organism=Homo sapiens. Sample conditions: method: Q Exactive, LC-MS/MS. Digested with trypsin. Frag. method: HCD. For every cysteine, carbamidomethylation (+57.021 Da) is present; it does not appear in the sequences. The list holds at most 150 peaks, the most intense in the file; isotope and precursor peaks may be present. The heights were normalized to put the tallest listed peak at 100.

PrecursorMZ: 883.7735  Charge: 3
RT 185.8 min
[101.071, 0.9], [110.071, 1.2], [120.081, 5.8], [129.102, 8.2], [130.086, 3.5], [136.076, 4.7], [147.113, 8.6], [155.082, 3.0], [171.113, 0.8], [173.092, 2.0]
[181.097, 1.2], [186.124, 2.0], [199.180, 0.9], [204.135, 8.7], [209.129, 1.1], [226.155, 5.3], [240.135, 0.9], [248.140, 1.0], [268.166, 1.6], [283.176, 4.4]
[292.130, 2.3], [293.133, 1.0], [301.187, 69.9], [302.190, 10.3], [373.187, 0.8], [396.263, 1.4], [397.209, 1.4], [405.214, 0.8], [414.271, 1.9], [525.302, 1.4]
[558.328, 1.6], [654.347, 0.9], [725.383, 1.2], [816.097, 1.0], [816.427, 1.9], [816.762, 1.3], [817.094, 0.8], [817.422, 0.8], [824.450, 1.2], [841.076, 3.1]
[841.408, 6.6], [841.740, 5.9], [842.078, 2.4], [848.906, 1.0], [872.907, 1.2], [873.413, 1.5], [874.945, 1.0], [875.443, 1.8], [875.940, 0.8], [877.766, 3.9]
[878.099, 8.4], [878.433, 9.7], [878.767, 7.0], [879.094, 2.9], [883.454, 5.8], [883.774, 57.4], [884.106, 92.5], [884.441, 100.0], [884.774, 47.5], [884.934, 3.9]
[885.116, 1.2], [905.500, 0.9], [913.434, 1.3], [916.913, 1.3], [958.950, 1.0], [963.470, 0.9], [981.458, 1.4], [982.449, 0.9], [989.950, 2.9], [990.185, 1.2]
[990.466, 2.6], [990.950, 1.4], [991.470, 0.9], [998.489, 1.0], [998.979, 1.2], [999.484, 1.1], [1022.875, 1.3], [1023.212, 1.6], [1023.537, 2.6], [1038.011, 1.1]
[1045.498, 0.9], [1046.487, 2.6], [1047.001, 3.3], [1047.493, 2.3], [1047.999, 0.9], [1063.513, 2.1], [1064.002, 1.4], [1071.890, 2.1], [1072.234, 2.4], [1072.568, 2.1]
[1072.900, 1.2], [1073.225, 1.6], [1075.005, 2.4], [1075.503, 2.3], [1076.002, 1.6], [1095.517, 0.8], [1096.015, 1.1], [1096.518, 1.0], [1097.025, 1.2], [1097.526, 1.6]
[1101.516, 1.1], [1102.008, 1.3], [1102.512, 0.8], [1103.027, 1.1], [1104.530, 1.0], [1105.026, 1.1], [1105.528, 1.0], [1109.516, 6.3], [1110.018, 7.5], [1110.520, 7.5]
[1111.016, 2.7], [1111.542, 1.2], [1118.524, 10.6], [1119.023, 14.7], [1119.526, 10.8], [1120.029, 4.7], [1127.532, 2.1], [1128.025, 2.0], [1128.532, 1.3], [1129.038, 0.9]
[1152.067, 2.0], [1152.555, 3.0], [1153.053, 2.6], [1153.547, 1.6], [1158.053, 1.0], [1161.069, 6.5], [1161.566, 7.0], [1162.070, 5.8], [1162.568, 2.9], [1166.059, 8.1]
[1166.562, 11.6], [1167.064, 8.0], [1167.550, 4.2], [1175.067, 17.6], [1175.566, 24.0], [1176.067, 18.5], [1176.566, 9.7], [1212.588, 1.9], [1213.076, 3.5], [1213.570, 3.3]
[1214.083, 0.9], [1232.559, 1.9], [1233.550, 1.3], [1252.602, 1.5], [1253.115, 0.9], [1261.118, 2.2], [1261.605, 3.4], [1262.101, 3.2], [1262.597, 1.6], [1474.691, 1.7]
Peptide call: KPGLEEAVESACAMRDSFLGSIPGK 0.99
PTMs: only the fixed ones; Calculated monoisotopic mass: 2648.2938 Da; Share of listed intensity explained: 82%; Protein's organism: Homo sapiens; Residues whose order the peaks leave open: S10-D16, S17-F18
What each peak is: 884.441 is p+++ 2nd isotope; 884.106 is p+++ isotope; 301.187 is y3; 883.774 is p+++; 884.774 is p+++ 3rd isotope; 1175.566 is b22++ isotope; 1176.067 is b22++ 2nd isotope; 1175.067 is b22++; 1119.023 is b21++ isotope; 1166.562 is b22-H2O++ isotope; 1119.526 is b21++ 2nd isotope; 1118.524 is b21++; 302.190 is y3 isotope; 878.433 is p-NH3+++ isotope; 1176.566 is b22++ 3rd isotope; 204.135 is y2; 147.113 is y1; 878.099 is p-NH3+++; 129.102 is y1-H2O; 1166.059 is b22-H2O++; 1167.064 is b22-H2O++ 2nd isotope; 1110.018 is b21-H2O++ isotope; 1110.520 is b21-H2O++ 2nd isotope; 878.767 is p-NH3+++ 2nd isotope; 841.408 is y24+++ isotope; 1109.516 is b21-H2O++; 841.740 is y24+++ 2nd isotope; 120.081 is imm F; 226.155 is b2; 1120.029 is b21++ 3rd isotope; 283.176 is b3; 877.766 is p-H2O+++; 130.086 is y1-NH3; 841.076 is y24+++; 155.082 is internal PG; 879.094 is p-NH3+++ 3rd isotope; 989.950 is b18++; 1111.016 is b21-H2O++ 3rd isotope; 1046.487 is b19++; 842.078 is y24+++ 3rd isotope; 1075.005 is b20++; 1075.503 is b20++ isotope; 1261.118 is y24++; 1127.532 is y21++; 186.124 is y2-H2O; 1128.025 is y21++ isotope; 1212.588 is y23++; 414.271 is y4; 558.328 is y6; 268.166 is internal PGL; 1076.002 is b20++ 2nd isotope; 873.413 is b16++ isotope; 1252.602 is y24-NH3++; 525.302 is b5; 397.209 is internal PGLE; 396.263 is b4; 1128.532 is y21++ 2nd isotope; 913.434 is y17++; 725.383 is b7; 872.907 is b16++; 824.450 is b8; 209.129 is b2-NH3; 998.489 is y19++; 848.906 is y16++; 1129.038 is y21++ 3rd isotope; 905.500 is y9; 654.347 is b6; 405.214 is internal SFLG; 171.113 is internal GL